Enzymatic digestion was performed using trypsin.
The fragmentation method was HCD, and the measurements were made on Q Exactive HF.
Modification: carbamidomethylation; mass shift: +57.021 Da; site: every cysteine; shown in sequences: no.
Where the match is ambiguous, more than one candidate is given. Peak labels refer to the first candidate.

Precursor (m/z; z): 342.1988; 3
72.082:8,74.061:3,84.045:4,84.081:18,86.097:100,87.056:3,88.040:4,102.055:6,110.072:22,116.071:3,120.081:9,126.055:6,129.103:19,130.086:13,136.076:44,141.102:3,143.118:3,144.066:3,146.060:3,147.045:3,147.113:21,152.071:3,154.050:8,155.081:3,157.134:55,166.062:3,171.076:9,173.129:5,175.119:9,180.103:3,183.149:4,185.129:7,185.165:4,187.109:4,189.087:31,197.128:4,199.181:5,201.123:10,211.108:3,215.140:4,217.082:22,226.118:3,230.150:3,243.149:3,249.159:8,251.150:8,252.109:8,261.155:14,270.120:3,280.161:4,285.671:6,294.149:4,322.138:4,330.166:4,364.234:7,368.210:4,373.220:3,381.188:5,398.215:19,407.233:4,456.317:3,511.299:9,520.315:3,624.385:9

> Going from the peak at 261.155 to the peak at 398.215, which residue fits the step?
A residue mass of 137.059, that of histidine (H), matches the observed gap of 137.060.

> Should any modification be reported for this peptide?
Modifications to report: none.

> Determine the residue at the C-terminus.
Lysine, written K.

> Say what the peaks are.
y(1)^2+ = 74.061, immonium E-18 = 84.045, immonium K-17 = 84.081, immonium L/I = 86.097, immonium N = 87.056, immonium E = 102.055, immonium H = 110.072, y(1)-18 = 129.103, y(1)-17 = 130.086, y(1) = 147.113, a(2) = 157.134, int IS-28 = 173.129, b(2) = 185.129, int SE-28 = 189.087, int IS = 201.123, int SE = 217.082, int IH = 251.150, int HN = 252.109, y(2) = 261.155, int ISE = 330.166, int IIH = 364.234, y(6)-18^2+ = 368.210, y(3)-17 = 381.188, y(3) = 398.215, y(4) = 511.299, y(5) = 624.385

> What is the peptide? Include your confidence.
AISEIIHNK
Reliability: 99%

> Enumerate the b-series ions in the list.
b2.

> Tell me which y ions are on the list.
y1, y2, y3, y4 and y5.

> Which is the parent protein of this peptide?
Putative UDP-glucuronosyltransferase ugt-46 (ugt-46, Q10941, Caenorhabditis elegans), residues 428 to 436.

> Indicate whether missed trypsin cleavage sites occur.
Count: 0.